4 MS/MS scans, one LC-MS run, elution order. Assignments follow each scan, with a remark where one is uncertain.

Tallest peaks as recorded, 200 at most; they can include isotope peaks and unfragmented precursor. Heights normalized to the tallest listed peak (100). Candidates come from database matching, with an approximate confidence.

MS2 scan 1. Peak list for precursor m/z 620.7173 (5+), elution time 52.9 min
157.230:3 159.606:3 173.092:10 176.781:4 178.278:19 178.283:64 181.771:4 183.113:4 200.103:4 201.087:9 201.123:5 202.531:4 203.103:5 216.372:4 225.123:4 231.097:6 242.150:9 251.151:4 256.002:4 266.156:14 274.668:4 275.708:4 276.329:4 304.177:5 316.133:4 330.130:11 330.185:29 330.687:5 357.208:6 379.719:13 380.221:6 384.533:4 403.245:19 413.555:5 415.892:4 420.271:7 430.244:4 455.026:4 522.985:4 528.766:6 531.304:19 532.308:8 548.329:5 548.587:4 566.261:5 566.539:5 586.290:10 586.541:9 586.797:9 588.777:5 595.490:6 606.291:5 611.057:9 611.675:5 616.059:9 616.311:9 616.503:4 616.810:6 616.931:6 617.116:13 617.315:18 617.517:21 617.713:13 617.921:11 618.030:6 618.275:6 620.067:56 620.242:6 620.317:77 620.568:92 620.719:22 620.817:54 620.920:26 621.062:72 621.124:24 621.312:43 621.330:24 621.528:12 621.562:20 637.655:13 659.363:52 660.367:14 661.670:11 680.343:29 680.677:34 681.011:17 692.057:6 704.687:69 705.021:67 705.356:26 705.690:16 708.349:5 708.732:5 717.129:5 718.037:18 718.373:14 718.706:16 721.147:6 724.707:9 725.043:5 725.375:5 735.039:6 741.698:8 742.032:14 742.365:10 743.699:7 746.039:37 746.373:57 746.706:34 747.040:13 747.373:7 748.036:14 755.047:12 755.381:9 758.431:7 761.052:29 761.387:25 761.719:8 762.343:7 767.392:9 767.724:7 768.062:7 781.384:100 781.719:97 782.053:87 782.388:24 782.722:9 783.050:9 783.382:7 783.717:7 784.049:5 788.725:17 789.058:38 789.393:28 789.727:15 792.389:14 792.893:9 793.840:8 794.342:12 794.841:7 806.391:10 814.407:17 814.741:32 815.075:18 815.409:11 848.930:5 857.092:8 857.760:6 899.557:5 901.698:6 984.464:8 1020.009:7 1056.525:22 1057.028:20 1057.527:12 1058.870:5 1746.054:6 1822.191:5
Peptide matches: {"RFVQQVTEPEETKETLQHLLDDTASGK": 0.90}
Elemental formula: C133H215N37O48
Calculated monoisotopic mass: 3098.5520 Da
Cleavages seen: 9 of 26
Residues the ladder does not order: R1-F2, P9-Q17, H18-L19, L20-K27
Peak identities: y4-NH3²⁺ (173.092) | b4²⁺ (266.156) | b2 (304.177) | b5²⁺ (330.185) | b5²⁺ 13C (330.687) | b6²⁺ (379.719) | b6²⁺ 13C (380.221) | b3 (403.245) | b7²⁺ (430.244) | y10²⁺ (528.766) | b4 (531.304) | b4 13C (532.308) | p-H2O⁵⁺ (617.116) | p-NH3⁵⁺ (617.315) | p-NH3⁵⁺ 13C (617.517) | p-NH3⁵⁺ 13C2 (617.713) | p⁵⁺ (620.719) | p⁵⁺ 13C (620.920) | p⁵⁺ 13C2 (621.124) | p⁵⁺ 13C3 (621.330) | b5 (659.363) | b5 13C (660.367) | y19³⁺ (704.687) | y19³⁺ 13C (705.021) | y19³⁺ 13C2 (705.356) | y19³⁺ 13C3 (705.690) | b6 (758.431) | y21³⁺ (781.384) | y21³⁺ 13C (781.719) | y21³⁺ 13C2 (782.053) | y21³⁺ 13C3 (782.388) | y8 (806.391) | y22³⁺ (814.407) | y22³⁺ 13C (814.741) | y22³⁺ 13C2 (815.075) | y22³⁺ 13C3 (815.409) | y23³⁺ (857.092) | y10 (1056.525) | y10 13C (1057.527)

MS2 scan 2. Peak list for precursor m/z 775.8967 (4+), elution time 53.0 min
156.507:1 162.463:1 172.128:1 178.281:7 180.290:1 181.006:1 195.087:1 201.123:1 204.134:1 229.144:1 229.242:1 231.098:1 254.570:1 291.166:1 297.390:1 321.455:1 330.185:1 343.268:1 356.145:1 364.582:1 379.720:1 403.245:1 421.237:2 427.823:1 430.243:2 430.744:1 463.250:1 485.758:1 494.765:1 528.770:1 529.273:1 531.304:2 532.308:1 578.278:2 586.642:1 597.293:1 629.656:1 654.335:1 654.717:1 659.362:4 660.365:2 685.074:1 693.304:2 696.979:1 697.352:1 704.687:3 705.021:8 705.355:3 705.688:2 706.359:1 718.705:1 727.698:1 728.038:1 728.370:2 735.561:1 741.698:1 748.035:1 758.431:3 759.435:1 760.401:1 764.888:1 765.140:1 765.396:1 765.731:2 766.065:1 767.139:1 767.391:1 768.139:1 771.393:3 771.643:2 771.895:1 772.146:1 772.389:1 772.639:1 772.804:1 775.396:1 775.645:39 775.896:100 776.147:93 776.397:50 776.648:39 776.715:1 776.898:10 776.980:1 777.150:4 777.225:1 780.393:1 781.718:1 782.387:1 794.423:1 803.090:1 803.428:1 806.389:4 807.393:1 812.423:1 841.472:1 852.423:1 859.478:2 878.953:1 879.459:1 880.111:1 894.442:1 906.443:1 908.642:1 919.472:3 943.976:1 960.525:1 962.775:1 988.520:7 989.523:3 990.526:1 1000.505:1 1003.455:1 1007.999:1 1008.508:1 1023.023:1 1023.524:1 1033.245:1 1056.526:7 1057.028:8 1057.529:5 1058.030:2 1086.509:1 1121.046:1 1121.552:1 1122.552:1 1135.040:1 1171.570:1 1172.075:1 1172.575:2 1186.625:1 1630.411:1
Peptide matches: not identified
Several fragments fit a peptide of similar m/z: RFVQQVTEPEETKETLQHLLDDTASGK [z=4] - y2 (204.134) | y3 (291.166) | b3 (403.245) | y5 (463.250) | b4 (531.304) | y6 (578.278) | b5 (659.362) | y7 (693.304) | b6 (758.431) | y8 (806.389) | b7 (859.478) | y9 (919.472) | b8 (988.520) | y10 (1056.526)

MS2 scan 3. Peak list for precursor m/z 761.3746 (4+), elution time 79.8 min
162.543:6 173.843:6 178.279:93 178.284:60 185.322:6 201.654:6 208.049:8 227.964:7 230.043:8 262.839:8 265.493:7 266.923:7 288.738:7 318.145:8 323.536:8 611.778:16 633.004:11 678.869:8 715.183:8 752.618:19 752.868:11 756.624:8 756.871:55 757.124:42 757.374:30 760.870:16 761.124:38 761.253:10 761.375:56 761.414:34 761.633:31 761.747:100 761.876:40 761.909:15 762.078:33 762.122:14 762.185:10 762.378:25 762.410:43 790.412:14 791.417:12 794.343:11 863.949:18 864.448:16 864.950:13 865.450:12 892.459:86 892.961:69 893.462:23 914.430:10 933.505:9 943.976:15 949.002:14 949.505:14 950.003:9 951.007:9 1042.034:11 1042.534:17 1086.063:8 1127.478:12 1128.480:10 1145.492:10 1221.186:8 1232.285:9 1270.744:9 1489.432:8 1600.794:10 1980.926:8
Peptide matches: unknown

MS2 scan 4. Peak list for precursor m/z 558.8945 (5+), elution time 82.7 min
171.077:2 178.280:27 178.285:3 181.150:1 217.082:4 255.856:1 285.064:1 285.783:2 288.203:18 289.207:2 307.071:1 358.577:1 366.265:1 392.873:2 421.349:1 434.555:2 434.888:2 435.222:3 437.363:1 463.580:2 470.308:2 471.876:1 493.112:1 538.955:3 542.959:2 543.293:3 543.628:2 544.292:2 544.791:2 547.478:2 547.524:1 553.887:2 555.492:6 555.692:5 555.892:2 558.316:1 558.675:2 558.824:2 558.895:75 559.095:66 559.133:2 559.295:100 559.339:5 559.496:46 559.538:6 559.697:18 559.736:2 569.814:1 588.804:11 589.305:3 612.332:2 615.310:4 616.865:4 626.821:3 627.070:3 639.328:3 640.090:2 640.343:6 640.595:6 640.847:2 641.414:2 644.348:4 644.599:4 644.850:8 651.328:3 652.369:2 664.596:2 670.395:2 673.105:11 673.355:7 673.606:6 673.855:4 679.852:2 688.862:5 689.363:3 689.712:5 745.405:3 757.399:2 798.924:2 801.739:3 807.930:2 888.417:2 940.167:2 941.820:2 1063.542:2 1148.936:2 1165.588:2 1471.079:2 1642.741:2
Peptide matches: {"TDQHLEDLIVHIVTPLVDHPDDIR": 0.90}
Elemental formula: C123H196N34O40
Calculated monoisotopic mass: 2789.4348 Da
Cleavages seen: 9 of 23
Residues the ladder does not order: T1-D2, Q3-E6, D7-V10, P15-H19, P20-D22, I23-R24
Peak identities: b2 (217.082) | y2 (288.203) | y2 13C (289.207) | y10³⁺ (392.873) | b11³⁺ (434.555) | b11³⁺ 13C (434.888) | b11³⁺ 13C2 (435.222) | b14³⁺ (538.955) | y14³⁺ (542.959) | y14³⁺ 13C (543.293) | y14³⁺ 13C2 (543.628) | p-NH3⁵⁺ (555.492) | p-NH3⁵⁺ 13C (555.692) | p-NH3⁵⁺ 13C2 (555.892) | p⁵⁺ (558.895) | p⁵⁺ 13C (559.095) | p⁵⁺ 13C2 (559.295) | p⁵⁺ 13C3 (559.496) | y10²⁺ (588.804) | y10²⁺ 13C (589.305) | y5 (615.310) | y11²⁺ (639.328) | b11²⁺ (651.328) | y12-H2O²⁺ (679.852) | y12²⁺ (688.862) | y12²⁺ 13C (689.363) | y18³⁺ (689.712) | y13²⁺ (745.405) | b13²⁺ (757.399) | b14-H2O²⁺ (798.924) | b14²⁺ (807.930)

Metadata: Species of origin: Bacillus subtilis subsp. subtilis str. 168. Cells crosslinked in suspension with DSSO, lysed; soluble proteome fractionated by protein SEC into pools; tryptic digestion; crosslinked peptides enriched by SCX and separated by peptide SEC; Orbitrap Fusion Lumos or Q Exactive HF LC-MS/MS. Sample conditions: strain: 168; material: cells, soluble proteome; treatment: in-cell crosslinking with DSSO; extract: crosslinked peptides enriched by cation exchange and size exclusion chromatography. Digested with trypsin. Recorded on Orbitrap Fusion Lumos.